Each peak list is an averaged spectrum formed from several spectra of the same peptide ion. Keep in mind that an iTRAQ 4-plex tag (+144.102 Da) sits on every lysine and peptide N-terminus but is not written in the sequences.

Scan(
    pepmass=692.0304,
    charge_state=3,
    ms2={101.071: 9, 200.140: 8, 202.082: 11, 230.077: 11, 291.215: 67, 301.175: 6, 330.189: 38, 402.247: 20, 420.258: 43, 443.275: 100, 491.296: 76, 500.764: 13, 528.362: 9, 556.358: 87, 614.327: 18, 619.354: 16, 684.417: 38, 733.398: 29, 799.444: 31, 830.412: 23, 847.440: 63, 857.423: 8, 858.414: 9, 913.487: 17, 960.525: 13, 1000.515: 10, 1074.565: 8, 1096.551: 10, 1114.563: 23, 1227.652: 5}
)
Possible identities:
#1 GQIIQDNSNINNQAEK: 99%
PTMs: only the fixed ones; Formula: C80[13C]6H144N26[15N]2O31; Theoretical neutral mass: 2073.0694 Da; Share of listed intensity explained: 93%; Order not fixed by the main ion series: G1-Q2
Annotation: 101.071 (Q immonium); 202.082 (int(NS)); 230.077 (int(DN)); 291.215 (y1); 301.175 (y4-18^2); 330.189 (b2); 402.247 (y2-18); 420.258 (y2); 443.275 (b3); 491.296 (y3); 528.362 (a4); 556.358 (b4); 619.354 (y4); 684.417 (b5); 733.398 (y5); 799.444 (b6); 830.412 (y6-17); 847.440 (y6); 913.487 (b7); 960.525 (y7); 1000.515 (b8); 1074.565 (y8); 1096.551 (b9-18); 1114.563 (b9); 1227.652 (b10)

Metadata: The biological source of the sample is Plasmodium falciparum. Fragmentation technique: HCD.